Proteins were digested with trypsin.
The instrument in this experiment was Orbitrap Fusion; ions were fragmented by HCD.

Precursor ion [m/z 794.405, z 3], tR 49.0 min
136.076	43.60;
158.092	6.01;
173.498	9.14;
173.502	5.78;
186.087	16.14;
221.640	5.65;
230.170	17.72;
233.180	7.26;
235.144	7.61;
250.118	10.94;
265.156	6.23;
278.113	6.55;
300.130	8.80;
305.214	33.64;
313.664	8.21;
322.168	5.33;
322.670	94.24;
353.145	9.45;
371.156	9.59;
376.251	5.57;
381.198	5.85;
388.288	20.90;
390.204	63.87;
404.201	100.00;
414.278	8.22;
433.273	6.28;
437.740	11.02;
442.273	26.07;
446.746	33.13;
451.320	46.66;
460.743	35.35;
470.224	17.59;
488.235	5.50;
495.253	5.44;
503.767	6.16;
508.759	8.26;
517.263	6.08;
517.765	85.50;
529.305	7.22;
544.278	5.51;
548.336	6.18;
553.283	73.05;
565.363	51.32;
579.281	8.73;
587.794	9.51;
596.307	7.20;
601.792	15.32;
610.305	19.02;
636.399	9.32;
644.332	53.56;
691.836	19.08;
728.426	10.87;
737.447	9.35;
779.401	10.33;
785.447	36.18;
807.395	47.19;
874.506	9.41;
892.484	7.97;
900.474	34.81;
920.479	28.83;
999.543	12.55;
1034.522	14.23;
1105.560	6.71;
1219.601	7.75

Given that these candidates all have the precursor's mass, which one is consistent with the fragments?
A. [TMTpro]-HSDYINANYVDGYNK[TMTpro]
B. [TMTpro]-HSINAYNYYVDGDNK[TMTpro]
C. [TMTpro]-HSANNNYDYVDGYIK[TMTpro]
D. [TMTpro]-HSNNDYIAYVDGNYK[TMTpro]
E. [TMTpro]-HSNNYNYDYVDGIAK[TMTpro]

A, sequence [TMTpro]-HSDYINANYVDGYNK[TMTpro]. The matched b and y ions number 23 for A, 6 for B, 5 for C, 12 for D and 5 for E.

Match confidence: secure
Assignments:
- y1 +K[TMTpro], 451.320
- y2 +N, 565.363
- y3 +Y, 728.426
- y4 +G, 785.447
- y5 +D, 900.474
- y6 +V, 999.543
- b1 +[TMTpro]-H, 442.273
- b1^2, 221.640
- b2 +S, 529.305
- b2^2, 265.156
- b3 +D, 644.332
- b3^2, 322.670
- b4 +Y, 807.395
- b4^2, 404.201
- b5 +I, 920.479
- b5^2, 460.743
- b6 +N, 1034.522
- b6^2, 517.765
- b7 +A, 1105.560
- b7^2, 553.283
- b8 +N, 1219.601
- b8^2, 610.305
- b9^2 +Y, 691.836
- y2-NH3, 548.336
- y11-NH3^2, 779.401
- b3-H2O^2, 313.664
- b6-H2O^2, 508.759
- b7-H2O^2, 544.278
- b8-NH3^2, 601.792
- a1, 414.278
- a5, 892.484
- internal NA-CO, 158.092
- internal NA, 186.087
- internal NY-CO, 250.118
- internal NY, 278.113
- internal NAN, 300.130
- Y immonium, 136.076
- whole tag, 305.214